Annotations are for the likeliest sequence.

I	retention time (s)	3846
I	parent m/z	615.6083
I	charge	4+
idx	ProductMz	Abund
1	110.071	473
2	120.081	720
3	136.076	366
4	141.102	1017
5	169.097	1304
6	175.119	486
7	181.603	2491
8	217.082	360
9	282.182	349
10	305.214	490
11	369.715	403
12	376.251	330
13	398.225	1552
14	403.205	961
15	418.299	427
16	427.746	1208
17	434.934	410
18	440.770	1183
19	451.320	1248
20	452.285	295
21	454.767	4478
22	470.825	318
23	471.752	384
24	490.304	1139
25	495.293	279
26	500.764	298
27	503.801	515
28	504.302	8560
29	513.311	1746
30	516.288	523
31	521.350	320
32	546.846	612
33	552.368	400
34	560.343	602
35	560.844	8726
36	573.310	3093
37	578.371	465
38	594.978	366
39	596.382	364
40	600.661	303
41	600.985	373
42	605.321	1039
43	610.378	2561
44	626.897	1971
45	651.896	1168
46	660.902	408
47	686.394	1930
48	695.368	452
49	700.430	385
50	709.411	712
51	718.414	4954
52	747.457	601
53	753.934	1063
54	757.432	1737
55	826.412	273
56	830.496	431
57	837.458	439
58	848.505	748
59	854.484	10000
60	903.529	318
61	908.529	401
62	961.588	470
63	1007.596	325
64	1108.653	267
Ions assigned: 110.071 immonium H; 141.102 internal-PA-CO; 169.097 internal-PA; 175.119 y1; 217.082 internal-TD; 282.182 internal-PAL; 305.214 tag ion; 369.715 b4^2+; 376.251 b1; 398.225 b5^2+; 403.205 y4; 427.746 y9^2+; 452.285 internal-PALGL; 454.767 b6^2+; 495.293 internal-PQGLV; 504.302 b7^2+; 513.311 b2; 516.288 y5; 560.844 b8^2+; 573.310 y6; 610.378 b9^2+; 651.896 b10-H2O^2+; 660.902 b10^2+; 686.394 y7; 709.411 b11-H2O^2+; 718.414 b11^2+; 753.934 b12^2+; 757.432 y8; 837.458 y9-NH3; 854.484 y9; 908.529 b6; 1007.596 b7
Likeliest peptide: [TMTpro]-AHPQGLVLVTDAVPALGLGNGR
ID confidence: almost certain, 99%
Lower-ranked matches: none close
Elemental formula: C103[13C]7H184N30[15N]2O31 | Precursor error: +2.4 ppm | Backbone bonds with an ion: 18 of 21 | Protein: N-acetylglucosamine-6-phosphate deacetylase (Amdhd2, Q8JZV7) | Protein's organism: Mus musculus | Neutral mass: 2458.404 Da

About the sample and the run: The material is from Mus musculus. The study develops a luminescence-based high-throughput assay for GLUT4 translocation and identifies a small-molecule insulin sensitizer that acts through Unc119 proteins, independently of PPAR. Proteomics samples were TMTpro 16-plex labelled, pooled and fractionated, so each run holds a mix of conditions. Digestion enzyme: trypsin. For these measurements the instrument was Orbitrap Eclipse and fragmentation was done by HCD.